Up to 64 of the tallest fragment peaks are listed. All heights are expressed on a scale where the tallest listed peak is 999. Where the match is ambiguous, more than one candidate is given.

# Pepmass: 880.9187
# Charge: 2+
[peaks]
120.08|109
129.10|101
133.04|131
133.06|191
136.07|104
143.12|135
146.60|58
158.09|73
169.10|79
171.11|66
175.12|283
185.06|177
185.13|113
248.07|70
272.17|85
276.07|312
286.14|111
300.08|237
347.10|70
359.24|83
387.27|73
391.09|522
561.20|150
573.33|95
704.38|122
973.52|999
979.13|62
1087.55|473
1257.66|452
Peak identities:
  133.04 immonium C(cam)
  143.12 LG-CO internal
  158.09 y1-NH3
  169.10 PA internal
  171.11 LG internal
  175.12 y1
  248.07 a2
  276.07 b2
  286.14 DLG internal
  387.27 y3
  391.09 b3
  561.20 b5
  573.33 y5
  704.38 y6
  973.52 y9
  1087.55 y10
  1257.66 y12
Top hit: DC[Carbamidomethyl]DLGLNPATMGEVIR
How sure: 99%
Chemical formula: C72H121N21O26S2
Theoretical neutral mass: 1759.8233 Da
Bonds covered: 10 of 15
Protein: Ribosome-recycling factor (frr, Q0KA19)
Residues: 85-100
Taxon: Cupriavidus necator
Residues the ladder does not order: D1-C2, P8-T10, G12-E13, V14-I15

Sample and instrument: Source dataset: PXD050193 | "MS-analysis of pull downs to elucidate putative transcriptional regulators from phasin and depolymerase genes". Organism(s): Cupriavidus necator H16. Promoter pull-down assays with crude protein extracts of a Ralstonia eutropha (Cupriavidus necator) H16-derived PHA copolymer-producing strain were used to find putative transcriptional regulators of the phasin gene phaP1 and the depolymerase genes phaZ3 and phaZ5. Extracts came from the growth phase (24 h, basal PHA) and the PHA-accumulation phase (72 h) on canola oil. Sample conditions: strain: Re2058/pCB113 (derived from H16); material: promoter pull-down eluate from crude protein extract; medium: mineral salts medium with canola oil and urea; treatment: promoter DNA pull-down. Proteins were subjected to digestion with trypsin. Tandem mass spectra were obtained on Q Exactive HF. Note that fragments of known charge are reported as if singly charged.